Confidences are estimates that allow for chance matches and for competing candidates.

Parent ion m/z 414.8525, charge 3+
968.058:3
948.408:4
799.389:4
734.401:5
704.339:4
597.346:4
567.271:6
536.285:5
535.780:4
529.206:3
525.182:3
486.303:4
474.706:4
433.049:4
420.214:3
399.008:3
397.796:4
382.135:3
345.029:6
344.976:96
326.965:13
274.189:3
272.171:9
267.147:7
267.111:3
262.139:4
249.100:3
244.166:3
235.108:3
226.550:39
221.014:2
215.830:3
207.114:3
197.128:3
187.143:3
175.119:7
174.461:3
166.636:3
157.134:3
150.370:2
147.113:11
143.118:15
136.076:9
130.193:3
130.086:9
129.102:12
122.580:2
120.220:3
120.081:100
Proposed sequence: FFDEHFGTDK - 0.99
Monoisotopic mass: 1241.5353 Da
Error: +0.3 ppm
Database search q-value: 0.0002
Neutral mass: 1241.536 Da
Residues whose order the peaks leave open: D3-E4, G7-T8
Assignments:
  120.081 immonium F
  129.102 y1-H2O+
  130.086 y1-NH3+
  147.113 y1+
  262.139 y2+
  267.147 a2+
  382.135 int(DEH)
  420.214 y4+
  474.706 y8++
  529.206 int(FDEH)
  567.271 y5+
  704.339 y6+
  948.408 y8+

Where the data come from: Derived from Fomitopsis pinicola. Cleaved with trypsin. Measurements were performed with Orbitrap Exploris 480 as the instrument.